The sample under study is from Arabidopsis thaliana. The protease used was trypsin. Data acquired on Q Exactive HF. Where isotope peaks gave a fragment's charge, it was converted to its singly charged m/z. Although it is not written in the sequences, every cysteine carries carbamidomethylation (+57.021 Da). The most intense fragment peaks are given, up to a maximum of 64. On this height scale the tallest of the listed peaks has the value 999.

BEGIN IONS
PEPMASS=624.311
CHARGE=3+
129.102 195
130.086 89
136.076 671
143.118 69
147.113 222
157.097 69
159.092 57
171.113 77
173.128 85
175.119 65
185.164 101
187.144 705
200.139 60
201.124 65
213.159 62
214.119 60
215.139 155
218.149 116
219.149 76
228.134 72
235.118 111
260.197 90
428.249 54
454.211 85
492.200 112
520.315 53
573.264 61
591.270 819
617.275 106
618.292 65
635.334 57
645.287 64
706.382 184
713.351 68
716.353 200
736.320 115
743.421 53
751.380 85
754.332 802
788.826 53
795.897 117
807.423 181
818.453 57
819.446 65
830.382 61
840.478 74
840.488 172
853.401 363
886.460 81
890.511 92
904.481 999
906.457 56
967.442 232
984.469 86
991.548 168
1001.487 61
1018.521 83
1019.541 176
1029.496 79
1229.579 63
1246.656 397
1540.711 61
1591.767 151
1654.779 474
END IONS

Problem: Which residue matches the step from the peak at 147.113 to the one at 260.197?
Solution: Observed difference: 113.084. Matching residue: leucine or isoleucine (L/I). Residue mass: 113.084.

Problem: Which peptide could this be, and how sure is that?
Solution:
  HPPCVYVNPTADM[Oxidation]IIK - very strong, 99%

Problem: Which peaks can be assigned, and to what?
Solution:
- 129.102: y1-H2O
- 130.086: y1-NH3
- 136.076: imm. Y
- 147.113: y1
- 187.144: y3++
- 214.119: VN internal
- 235.118: b2
- 260.197: y2
- 454.211: PPCV internal
- 492.200: b4
- 520.315: y4
- 573.264: b5-H2O
- 591.270: b5
- 617.275: PPCVY internal
- 635.334: y5
- 645.287: PTADM[Oxidation]I internal
- 706.382: y6
- 736.320: b6-H2O
- 754.332: b6
- 807.423: y7
- 840.478: y8-CH4SO
- 853.401: b7
- 886.460: y8-H2O
- 904.481: y8
- 967.442: b8
- 1001.487: y9-NH3
- 1018.521: y9

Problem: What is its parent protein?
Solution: Protein ELC (ELC, Q9LHG8), residues 99 to 114.

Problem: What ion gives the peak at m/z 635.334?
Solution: m/z: 635.334 | Ion: y5 | Description: the last 5 residues (DMIIK), charge 1+

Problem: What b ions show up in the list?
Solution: b2, b4, b5, b6, b7 and b8.